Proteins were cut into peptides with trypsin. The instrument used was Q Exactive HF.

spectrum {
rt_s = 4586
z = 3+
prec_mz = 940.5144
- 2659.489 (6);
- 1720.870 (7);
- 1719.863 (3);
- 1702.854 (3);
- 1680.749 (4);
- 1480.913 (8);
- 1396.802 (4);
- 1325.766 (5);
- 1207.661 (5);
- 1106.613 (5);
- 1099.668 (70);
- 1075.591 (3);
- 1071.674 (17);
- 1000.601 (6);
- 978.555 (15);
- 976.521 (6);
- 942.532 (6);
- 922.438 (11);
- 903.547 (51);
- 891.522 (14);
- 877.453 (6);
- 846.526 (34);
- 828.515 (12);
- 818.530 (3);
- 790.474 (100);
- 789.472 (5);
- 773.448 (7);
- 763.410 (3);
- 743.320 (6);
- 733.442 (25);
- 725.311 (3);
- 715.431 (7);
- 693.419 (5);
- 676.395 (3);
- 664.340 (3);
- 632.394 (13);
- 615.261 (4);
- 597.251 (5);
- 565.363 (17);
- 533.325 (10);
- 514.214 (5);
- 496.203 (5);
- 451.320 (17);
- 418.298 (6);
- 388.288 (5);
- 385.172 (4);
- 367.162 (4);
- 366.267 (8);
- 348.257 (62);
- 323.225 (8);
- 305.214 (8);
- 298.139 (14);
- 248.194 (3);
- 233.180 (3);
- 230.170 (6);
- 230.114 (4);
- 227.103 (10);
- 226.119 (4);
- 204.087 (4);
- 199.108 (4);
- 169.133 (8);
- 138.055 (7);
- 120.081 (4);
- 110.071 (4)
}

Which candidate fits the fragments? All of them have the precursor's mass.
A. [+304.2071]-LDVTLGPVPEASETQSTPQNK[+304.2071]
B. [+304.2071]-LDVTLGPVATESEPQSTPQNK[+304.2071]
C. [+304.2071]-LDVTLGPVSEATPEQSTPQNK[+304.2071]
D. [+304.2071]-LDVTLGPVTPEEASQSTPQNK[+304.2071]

Candidate A.

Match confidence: very strong, 99%
Assigned peaks:
ion	m/z
internal TP	199.108
internal PQ	226.119
internal PE	227.103
internal TQ	230.114
internal PEA	298.139
tag ion	305.214
internal PEAS	385.172
b1	418.298
y1	451.320
internal PEASE	514.214
b2	533.325
y2	565.363
internal PEASET	615.261
b3	632.394
y3-NH3	676.395
y3	693.419
b4-H2O	715.431
b4	733.442
y4-NH3	773.448
y4	790.474
a5	818.530
b5-H2O	828.515
b5	846.526
y5	891.522
b6	903.547
y6	978.555
b7	1000.601
a8	1071.674
b8	1099.668
y7	1106.613
y8	1207.661
b10	1325.766
b11	1396.802
y13-H2O	1702.854
y13	1720.870